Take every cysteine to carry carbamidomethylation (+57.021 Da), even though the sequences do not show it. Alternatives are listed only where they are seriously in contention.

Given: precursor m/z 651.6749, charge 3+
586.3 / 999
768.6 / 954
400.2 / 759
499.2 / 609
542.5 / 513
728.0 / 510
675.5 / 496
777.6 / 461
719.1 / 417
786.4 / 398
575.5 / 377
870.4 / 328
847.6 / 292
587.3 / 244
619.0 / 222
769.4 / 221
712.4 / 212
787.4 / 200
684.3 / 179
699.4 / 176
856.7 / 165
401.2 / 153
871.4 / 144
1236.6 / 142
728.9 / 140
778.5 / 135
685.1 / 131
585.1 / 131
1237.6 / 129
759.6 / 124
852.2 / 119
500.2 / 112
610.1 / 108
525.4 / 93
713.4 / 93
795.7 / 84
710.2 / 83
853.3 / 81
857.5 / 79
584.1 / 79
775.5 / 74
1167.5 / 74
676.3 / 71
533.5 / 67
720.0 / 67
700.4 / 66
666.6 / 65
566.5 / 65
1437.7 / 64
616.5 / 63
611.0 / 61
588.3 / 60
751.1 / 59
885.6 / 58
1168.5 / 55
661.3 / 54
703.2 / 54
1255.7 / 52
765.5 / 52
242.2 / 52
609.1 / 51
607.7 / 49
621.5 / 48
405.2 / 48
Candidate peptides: {"LQYSGYGTPTVSISVPQR": "99%"}
PTMs: none | Calculated monoisotopic mass: 1952.0003 Da | Explained intensity: 79% | Bonds covered: 10 of 17 | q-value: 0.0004 | Protein: Endo-1,4-beta-glucanase (celM, Q601F0) | Residues: 300-317 | Protein's organism: Mesomycoplasma hyopneumoniae | Neutral mass: 1952.003 Da | Order not fixed by the main ion series: L1-Q2, S4-Y6, G7-T8, P9-T10, P16-R18
Fragment matches: 242.2 (b2) | 400.2 (y3) | 401.2 (y3 iso1) | 405.2 (b3) | 499.2 (y4) | 500.2 (y4 iso1) | 542.5 (y10^2+) | 575.5 (b11-H2O^2+) | 586.3 (y5) | 587.3 (y5 iso1) | 619.0 (b12-H2O^2+) | 621.5 (y12^2+) | 675.5 (b13-H2O^2+) | 684.3 (b13^2+ or a6) | 699.4 (y6) | 700.4 (y6 iso1) | 712.4 (b6) | 713.4 (b6 iso1) | 719.1 (b14-H2O^2+) | 728.0 (b14^2+) | 768.6 (b15-H2O^2+) | 777.6 (b15^2+) | 786.4 (y7) | 787.4 (y7 iso1) | 847.6 (y16-H2O^2+) | 856.7 (y16^2+) | 870.4 (b8) | 871.4 (b8 iso1) | 885.6 (y8) | 1167.5 (b11) | 1168.5 (b11 iso1) | 1236.6 (b12-H2O) | 1237.6 (b12-H2O iso1) | 1437.7 (b14-NH3)

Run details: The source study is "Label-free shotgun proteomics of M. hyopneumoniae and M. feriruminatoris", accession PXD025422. Species in the dataset: Mesomycoplasma hyopneumoniae 232 and Mycoplasma feriruminatoris. Conditions of this sample: strain: 232; material: cells; medium: Hayflick medium without glucose with 0.5% sodium pyruvate; time: 48 h growth. The digest was prepared with trypsin. The spectra come from LTQ Orbitrap Velos, and fragmentation was by CID. Fragments were measured at unit resolution, so match them within 0.5 m/z.